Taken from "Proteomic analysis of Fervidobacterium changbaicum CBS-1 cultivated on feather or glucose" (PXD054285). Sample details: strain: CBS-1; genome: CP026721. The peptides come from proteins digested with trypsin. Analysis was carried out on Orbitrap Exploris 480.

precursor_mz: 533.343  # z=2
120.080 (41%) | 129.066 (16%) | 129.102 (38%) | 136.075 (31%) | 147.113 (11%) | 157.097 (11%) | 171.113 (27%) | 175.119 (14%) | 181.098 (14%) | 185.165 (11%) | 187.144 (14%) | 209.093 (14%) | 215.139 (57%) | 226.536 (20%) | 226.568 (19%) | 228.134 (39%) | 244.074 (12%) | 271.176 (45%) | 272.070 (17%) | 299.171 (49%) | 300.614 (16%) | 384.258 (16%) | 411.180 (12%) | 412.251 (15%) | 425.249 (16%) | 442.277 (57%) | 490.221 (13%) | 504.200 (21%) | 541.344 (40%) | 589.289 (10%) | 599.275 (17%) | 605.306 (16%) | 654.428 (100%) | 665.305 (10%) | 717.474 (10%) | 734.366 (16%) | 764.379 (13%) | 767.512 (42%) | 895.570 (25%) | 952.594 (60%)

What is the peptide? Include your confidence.
  IGGAILVPGIR (prob. 99%)

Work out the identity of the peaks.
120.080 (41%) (?) | 129.066 (16%) (GA internal) | 129.102 (38%) (?) | 136.075 (31%) (?) | 147.113 (11%) (?) | 157.097 (11%) (?) | 171.113 (27%) (b2) | 175.119 (14%) (y1) | 181.098 (14%) (?) | 185.165 (11%) (?) | 187.144 (14%) (?) | 209.093 (14%) (?) | 215.139 (57%) (?) | 226.536 (20%) (?) | 226.568 (19%) (?) | 228.134 (39%) (b3) | 244.074 (12%) (?) | 271.176 (45%) (y5++) | 272.070 (17%) (?) | 299.171 (49%) (b4) | 300.614 (16%) (?) | 384.258 (16%) (y7++) | 411.180 (12%) (?) | 412.251 (15%) (b5) | 425.249 (16%) (y4-NH3) | 442.277 (57%) (y4) | 490.221 (13%) (?) | 504.200 (21%) (?) | 541.344 (40%) (y5) | 589.289 (10%) (?) | 599.275 (17%) (?) | 605.306 (16%) (?) | 654.428 (100%) (y6) | 665.305 (10%) (?) | 717.474 (10%) (?) | 734.366 (16%) (?) | 764.379 (13%) (?) | 767.512 (42%) (y7) | 895.570 (25%) (y9) | 952.594 (60%) (y10)

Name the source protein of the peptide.
Orotidine 5'-phosphate decarboxylase (pyrF, A0ABX5QQ86), residues 161 to 171.

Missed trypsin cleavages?
The peptide contains none.